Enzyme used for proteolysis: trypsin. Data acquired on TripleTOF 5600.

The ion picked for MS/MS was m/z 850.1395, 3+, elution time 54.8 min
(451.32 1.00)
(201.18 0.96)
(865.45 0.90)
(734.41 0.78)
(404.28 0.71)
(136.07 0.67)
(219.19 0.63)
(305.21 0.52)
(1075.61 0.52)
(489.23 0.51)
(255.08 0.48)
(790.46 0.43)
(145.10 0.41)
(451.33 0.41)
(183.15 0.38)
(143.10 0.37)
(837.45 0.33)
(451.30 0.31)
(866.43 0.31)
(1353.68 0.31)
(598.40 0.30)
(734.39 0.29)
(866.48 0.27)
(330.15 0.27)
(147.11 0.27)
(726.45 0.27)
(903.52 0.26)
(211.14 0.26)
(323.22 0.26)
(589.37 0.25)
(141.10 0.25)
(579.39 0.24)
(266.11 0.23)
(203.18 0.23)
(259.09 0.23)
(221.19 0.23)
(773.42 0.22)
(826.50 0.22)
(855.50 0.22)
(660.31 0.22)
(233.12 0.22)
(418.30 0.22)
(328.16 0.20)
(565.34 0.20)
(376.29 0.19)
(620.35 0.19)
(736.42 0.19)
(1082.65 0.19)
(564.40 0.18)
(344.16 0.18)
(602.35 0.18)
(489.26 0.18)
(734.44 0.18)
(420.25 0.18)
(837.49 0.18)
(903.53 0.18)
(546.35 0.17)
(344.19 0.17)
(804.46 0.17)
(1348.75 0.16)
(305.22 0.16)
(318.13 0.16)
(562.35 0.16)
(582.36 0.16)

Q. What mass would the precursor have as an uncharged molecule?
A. M = (m/z − 1.00728) × 3 = 2547.397 Da.

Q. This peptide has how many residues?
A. A total of 16 residues.

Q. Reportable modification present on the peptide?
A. Yes, report an iTRAQ 8-plex tag on the N-terminus and an iTRAQ 8-plex tag on K16.

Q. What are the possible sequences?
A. [iTRAQ8plex]-VSENMPLYDILNEFQK[iTRAQ8plex]
Confidence in the match: high, 99%
Not ruled out: none

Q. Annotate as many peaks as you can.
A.
  451.32 y1
  579.39 y2
  726.45 y3
  855.50 y4
  404.28 b1
  620.35 b3
  734.41 b4
  865.45 b5
  1075.61 b7
  1353.68 b9
  562.35 y2-NH3
  837.49 y4-H2O
  602.35 b3-H2O
  376.29 a1
  837.45 a5

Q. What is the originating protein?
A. CNNM transmembrane domain-containing protein (Ahy_A07g034457, A0A445CBV0), residues 281 to 296 (shared; other genes: 1).

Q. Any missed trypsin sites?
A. Missed sites: 0.